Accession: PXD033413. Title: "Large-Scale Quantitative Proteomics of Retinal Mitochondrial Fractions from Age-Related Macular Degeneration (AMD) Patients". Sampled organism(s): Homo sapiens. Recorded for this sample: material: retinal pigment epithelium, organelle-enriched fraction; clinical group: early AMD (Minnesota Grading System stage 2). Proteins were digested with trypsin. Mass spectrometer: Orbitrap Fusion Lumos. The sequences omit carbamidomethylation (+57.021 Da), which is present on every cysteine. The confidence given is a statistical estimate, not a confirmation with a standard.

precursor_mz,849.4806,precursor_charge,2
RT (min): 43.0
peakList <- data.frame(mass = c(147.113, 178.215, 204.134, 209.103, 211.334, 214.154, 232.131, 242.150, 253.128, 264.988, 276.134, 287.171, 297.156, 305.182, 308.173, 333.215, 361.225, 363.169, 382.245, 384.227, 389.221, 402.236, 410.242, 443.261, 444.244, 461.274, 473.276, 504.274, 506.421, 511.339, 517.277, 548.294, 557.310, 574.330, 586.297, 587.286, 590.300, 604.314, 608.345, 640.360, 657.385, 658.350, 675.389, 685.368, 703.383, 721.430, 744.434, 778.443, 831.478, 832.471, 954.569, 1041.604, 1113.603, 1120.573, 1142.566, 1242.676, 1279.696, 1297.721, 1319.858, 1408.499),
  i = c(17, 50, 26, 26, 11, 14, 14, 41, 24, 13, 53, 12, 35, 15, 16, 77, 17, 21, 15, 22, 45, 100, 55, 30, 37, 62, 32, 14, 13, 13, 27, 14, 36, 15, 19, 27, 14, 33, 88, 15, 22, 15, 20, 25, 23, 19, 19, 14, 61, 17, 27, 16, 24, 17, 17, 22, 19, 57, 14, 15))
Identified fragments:
mz,ion
147.11,y1 +K
204.13,y2 +G
305.18,y3 +T
461.27,y5 +GV
242.15,b2 +QL
640.36,b6
287.17,y3-H2O
443.26,y5-H2O
444.24,y5-NH3
214.15,a2
Peptide call: QLLGDLLFHISGVTGK
Estimated confidence: 0.65
Measured neutral mass: 1696.947 Da